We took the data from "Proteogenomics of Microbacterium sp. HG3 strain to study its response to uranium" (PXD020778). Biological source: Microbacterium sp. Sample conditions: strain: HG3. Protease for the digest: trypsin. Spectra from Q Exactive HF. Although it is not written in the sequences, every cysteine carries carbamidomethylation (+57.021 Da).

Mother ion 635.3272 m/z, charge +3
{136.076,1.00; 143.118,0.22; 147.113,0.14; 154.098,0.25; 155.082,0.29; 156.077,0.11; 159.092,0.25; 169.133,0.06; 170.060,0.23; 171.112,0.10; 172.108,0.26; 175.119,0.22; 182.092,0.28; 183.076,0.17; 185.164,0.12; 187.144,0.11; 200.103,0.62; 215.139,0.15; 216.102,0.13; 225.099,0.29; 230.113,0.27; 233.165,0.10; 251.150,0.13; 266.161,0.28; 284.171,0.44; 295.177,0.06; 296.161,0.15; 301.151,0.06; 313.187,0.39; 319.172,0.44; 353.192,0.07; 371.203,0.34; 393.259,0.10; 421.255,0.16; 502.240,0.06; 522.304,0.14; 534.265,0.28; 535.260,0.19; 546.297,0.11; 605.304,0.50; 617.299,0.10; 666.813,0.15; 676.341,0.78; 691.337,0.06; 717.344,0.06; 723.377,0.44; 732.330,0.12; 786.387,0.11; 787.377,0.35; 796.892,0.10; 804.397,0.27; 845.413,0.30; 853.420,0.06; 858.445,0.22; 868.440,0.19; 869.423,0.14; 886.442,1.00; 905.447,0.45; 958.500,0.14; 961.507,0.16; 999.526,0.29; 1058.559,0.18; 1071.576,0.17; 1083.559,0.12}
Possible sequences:
1) GILHTSGGYLTQAAYSHK [confident]
Theoretical neutral mass: 1902.9588 Da
Mass error: +0.5 ppm
Intensity explained: 63%
Cleavages seen: 13 of 17
Observed mass: 1902.960 Da
Residues the ladder does not order: G1-I2, L3-H4, S6-G8
Marked peaks:
{136.076,1.00 (immonium Y); 143.118,0.22 (a2); 147.113,0.14 (y1); 154.098,0.25 (?); 155.082,0.29 (?); 156.077,0.11 (?); 159.092,0.25 (?); 169.133,0.06 (?); 170.060,0.23 (?); 171.112,0.10 (b2); 172.108,0.26 (internal QA-CO); 175.119,0.22 (?); 182.092,0.28 (?); 183.076,0.17 (?); 185.164,0.12 (?); 187.144,0.11 (internal LT-CO); 200.103,0.62 (internal QA); 215.139,0.15 (internal LT); 216.102,0.13 (?); 225.099,0.29 (internal SH); 230.113,0.27 (internal TQ); 233.165,0.10 (?); 251.150,0.13 (internal LH); 266.161,0.28 (y2-H2O); 284.171,0.44 (y2); 295.177,0.06 (?); 296.161,0.15 (?); 301.151,0.06 (internal TQA); 313.187,0.39 (?); 319.172,0.44 (?); 353.192,0.07 (y3-H2O); 371.203,0.34 (y3); 393.259,0.10 (a4); 421.255,0.16 (b4); 502.240,0.06 (?); 522.304,0.14 (b5); 534.265,0.28 (y4); 535.260,0.19 (?); 546.297,0.11 (?); 605.304,0.50 (y5); 617.299,0.10 (?); 666.813,0.15 (?); 676.341,0.78 (y6); 691.337,0.06 (?); 717.344,0.06 (?); 723.377,0.44 (b8); 732.330,0.12 (?); 786.387,0.11 (y7-H2O); 787.377,0.35 (y7-NH3); 796.892,0.10 (?); 804.397,0.27 (y7); 845.413,0.30 (?); 853.420,0.06 (?); 858.445,0.22 (a9); 868.440,0.19 (?); 869.423,0.14 (?); 886.442,1.00 (b9); 905.447,0.45 (y8); 958.500,0.14 (?); 961.507,0.16 (?); 999.526,0.29 (b10); 1058.559,0.18 (?); 1071.576,0.17 (?); 1083.559,0.12 (?)}